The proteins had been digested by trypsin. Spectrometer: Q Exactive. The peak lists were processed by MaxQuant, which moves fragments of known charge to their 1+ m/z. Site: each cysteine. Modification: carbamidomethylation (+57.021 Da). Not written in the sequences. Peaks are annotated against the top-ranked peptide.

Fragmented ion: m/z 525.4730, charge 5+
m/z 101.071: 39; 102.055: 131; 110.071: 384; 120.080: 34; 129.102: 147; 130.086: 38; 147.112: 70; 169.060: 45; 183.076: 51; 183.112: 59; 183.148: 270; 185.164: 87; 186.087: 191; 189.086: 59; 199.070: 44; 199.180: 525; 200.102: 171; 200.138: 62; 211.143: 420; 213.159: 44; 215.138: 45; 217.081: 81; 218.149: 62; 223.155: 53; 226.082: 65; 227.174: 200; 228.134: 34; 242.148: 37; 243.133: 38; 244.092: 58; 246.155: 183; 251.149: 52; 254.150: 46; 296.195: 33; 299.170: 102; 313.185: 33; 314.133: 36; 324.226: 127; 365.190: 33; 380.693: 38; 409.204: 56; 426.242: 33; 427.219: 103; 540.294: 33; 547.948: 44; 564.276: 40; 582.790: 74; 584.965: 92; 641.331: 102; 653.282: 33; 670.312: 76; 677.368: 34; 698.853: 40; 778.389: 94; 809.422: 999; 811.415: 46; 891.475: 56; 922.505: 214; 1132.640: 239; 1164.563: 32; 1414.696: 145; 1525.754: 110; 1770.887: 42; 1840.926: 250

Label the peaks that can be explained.
147.112 (y1 +K); 218.149 (y2 +A); 426.242 (y4 +AH); 540.294 (y5 +N); 641.331 (y6 +T); 778.389 (y7 +H); 891.475 (y8 +L); 1164.563 (y11 +SGE); 582.790 (y11++); 1414.696 (y13 +HI); 547.948 (y15+++ +VQ); 1840.926 (y17 +AQ); 186.087 (b2 +AN); 299.170 (b3 +L); 427.219 (b4 +Q); 670.312 (b6 +NE); 129.102 (y1-H2O); 130.086 (y1-NH3); 200.138 (y2-H2O); 380.693 (y7-H2O++); 698.853 (y13-H2O++); 1525.754 (y14-NH3); 169.060 (b2-NH3); 653.282 (b6-NH3); 313.185 (internal-LAQ); 365.190 (internal-VQH); 101.071 (Q immonium); 102.055 (E immonium); 110.071 (H immonium)

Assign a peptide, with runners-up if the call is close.
ANLQNELAQVQHISGELHTNAHAK
Confidence: high, 99%